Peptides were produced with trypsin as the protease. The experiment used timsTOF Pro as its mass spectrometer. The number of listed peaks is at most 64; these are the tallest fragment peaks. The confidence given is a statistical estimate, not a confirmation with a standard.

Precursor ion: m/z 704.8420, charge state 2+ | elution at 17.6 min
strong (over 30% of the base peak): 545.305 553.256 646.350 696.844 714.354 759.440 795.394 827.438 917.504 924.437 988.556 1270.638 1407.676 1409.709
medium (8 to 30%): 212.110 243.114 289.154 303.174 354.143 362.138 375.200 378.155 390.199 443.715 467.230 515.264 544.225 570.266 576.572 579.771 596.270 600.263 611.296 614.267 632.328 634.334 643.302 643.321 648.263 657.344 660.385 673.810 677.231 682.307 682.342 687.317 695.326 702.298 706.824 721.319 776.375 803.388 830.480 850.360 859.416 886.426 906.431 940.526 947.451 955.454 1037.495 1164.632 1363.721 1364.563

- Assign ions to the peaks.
  390.199 -> y_3; 553.256 -> y_4; 682.307 -> y_5; 795.394 -> y_6; 924.437 -> y_7; 1037.495 -> y_8; 614.267 -> b_7; 906.431 -> y_7-H2O; 354.143 -> b_5-H2O; 467.230 -> b_6-H2O; 596.270 -> b_7-H2O

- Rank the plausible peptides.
  1. EAGGGIELEYDQK (0.90)

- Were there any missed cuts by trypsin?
  No.